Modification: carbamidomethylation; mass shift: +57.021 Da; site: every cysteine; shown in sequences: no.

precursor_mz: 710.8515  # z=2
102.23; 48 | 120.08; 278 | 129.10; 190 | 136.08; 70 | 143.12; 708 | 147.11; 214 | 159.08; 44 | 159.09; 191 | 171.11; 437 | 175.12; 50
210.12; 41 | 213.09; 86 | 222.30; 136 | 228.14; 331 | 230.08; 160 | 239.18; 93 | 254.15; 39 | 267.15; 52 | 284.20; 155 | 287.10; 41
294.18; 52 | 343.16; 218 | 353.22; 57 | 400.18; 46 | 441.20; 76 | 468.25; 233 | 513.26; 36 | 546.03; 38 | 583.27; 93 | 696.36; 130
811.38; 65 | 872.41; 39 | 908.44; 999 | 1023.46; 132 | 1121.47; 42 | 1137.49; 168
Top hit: GLINDPDIDSSFK (almost certain)
Modified residues: none | Order taken from the database: G1-L2
Fragment ions: y1 at 147.11; y2 at 294.18; y4 at 468.25; y5 at 583.27; y6 at 696.36; y7 at 811.38; y8 at 908.44; y9 at 1023.46; b2 at 171.11; b3 at 284.20; y1-H2O at 129.10; a2 at 143.12; internal DP at 213.09; internal IN at 228.14; internal ND at 230.08; internal IND at 343.16; immonium F at 120.08

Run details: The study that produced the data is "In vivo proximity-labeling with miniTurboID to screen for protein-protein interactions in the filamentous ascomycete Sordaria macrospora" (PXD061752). Origin (species): Sordaria macrospora. Recorded for this sample: material: mycelium, biotin affinity-enriched proteins; medium: Biomalt maize medium. Peptides were produced with trypsin as the protease. Instrument of acquisition: Q Exactive HF. Where isotope peaks gave a fragment's charge, it was converted to its singly charged m/z.